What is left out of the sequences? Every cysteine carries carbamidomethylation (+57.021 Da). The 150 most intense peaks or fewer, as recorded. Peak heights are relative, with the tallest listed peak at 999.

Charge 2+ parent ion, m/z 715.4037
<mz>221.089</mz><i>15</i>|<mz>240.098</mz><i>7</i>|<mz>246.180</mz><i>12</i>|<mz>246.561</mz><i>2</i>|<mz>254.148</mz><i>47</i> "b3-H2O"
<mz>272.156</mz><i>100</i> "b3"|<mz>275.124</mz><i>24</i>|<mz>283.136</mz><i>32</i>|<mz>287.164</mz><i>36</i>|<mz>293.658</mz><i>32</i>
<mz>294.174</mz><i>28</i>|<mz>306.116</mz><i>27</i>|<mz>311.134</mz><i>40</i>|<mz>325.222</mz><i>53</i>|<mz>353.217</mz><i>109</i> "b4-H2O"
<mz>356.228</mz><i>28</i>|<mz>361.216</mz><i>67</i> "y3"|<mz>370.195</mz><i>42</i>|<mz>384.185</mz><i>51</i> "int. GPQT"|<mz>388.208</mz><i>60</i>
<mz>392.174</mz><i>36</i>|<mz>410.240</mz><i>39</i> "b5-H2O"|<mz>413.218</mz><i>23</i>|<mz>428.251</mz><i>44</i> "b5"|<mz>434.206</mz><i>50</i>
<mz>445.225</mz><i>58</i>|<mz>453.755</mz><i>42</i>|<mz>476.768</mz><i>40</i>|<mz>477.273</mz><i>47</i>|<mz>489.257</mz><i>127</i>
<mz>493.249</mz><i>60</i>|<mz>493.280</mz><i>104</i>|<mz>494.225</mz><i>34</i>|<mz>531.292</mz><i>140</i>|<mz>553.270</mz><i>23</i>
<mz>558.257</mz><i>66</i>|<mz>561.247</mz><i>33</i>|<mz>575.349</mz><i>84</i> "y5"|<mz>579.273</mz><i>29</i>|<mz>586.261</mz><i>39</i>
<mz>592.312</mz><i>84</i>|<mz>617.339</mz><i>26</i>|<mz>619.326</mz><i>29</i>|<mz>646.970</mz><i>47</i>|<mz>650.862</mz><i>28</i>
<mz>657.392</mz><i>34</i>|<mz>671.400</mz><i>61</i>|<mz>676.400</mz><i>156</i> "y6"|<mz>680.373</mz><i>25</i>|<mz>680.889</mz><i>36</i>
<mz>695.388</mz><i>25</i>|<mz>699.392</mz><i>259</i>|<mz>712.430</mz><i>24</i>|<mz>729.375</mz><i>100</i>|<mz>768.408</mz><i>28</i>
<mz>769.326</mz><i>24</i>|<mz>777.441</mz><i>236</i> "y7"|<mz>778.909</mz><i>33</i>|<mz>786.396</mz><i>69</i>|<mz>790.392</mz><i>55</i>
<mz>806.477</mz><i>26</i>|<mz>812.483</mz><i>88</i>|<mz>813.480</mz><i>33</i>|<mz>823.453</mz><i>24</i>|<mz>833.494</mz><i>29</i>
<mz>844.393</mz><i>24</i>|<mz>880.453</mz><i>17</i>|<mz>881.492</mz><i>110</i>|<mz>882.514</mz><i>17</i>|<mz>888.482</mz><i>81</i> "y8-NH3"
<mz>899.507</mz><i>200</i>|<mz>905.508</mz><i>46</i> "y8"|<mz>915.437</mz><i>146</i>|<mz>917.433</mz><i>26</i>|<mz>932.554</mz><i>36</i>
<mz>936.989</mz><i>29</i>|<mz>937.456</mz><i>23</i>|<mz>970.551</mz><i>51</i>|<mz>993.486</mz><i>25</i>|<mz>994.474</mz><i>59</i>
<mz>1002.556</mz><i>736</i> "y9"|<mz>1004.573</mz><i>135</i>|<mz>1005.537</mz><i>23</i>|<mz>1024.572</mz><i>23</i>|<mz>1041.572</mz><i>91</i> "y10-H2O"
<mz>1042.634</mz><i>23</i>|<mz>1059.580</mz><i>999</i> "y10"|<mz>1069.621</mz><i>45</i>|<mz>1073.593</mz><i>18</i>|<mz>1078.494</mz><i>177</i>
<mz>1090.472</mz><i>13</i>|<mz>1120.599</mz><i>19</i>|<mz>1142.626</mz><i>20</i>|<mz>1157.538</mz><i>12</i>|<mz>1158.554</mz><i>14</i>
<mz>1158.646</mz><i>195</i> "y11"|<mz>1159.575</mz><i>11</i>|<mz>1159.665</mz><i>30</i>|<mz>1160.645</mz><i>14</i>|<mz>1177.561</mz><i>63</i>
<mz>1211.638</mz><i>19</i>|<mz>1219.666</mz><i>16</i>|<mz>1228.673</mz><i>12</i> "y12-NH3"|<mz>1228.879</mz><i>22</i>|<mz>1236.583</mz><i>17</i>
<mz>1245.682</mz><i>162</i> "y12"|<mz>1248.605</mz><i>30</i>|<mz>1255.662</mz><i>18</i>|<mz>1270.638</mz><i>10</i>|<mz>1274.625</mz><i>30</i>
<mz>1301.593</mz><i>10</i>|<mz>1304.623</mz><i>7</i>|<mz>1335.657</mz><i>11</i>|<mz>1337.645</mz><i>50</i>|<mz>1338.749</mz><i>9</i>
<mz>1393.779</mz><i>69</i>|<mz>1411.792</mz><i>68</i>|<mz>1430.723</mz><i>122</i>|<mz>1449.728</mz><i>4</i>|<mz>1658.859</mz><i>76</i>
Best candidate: ALSVGPQTTTLSVR (firm, 99%)
Modifications: none; Chemical formula: C61H108N18O21; Calculated monoisotopic mass: 1428.7936 Da; Error: -0.6 ppm; Bond coverage: 9 of 13; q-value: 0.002; Protein match: Collagen alpha-1(XII) chain (COL12A1, Q99715); Neutral mass: 1428.793 Da; Residues the ladder does not order: A1-L2, T10-L11, S12-R14

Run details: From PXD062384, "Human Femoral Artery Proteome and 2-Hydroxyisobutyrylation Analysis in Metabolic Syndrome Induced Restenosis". The sample comes from Homo sapiens. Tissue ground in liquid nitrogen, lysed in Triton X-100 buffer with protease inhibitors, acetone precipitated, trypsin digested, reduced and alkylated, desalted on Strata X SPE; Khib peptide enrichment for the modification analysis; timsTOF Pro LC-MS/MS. Digestion of the proteins employed trypsin. Instrument: timsTOF Pro. These are deconvoluted peaks, so an ion of higher charge, the precursor included, can appear at its 1+ m/z.